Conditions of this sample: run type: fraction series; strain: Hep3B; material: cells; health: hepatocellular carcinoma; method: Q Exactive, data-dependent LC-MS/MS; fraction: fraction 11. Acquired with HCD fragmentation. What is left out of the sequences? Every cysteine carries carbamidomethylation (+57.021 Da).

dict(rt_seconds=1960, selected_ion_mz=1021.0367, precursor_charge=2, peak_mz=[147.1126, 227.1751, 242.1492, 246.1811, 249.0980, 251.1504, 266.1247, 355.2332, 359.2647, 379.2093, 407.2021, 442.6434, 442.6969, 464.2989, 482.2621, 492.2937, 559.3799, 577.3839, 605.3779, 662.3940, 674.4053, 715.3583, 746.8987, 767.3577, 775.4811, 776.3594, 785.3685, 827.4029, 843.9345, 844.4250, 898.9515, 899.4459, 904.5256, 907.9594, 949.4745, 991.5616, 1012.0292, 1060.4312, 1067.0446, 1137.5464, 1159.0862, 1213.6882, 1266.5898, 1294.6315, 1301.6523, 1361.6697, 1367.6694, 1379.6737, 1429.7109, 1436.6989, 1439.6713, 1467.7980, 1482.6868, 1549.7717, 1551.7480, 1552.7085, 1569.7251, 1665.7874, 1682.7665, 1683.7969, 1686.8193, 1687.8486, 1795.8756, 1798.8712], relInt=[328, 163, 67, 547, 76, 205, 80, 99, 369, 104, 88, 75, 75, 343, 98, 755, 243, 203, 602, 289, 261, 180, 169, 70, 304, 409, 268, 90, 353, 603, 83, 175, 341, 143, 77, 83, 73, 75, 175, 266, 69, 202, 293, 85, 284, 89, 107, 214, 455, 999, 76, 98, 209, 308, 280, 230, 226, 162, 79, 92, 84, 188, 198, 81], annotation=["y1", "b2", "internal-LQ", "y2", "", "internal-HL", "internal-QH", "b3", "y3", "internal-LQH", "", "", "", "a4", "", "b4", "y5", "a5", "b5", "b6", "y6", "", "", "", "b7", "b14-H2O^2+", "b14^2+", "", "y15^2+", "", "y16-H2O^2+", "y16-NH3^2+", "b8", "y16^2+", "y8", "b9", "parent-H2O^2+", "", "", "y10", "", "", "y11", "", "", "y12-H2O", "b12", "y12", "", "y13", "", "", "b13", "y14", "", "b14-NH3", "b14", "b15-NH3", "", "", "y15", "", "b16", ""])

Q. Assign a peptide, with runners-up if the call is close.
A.
#1 ILQHLGLESTCDDSIIVK | secure, 99%

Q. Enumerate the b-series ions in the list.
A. b2, b3, b4, b5, b6, b7, b8, b9, b12, b13, b14 and b16.

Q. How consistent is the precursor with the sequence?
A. The error is +1.3 ppm relative to the theoretical m/z of 1021.0353.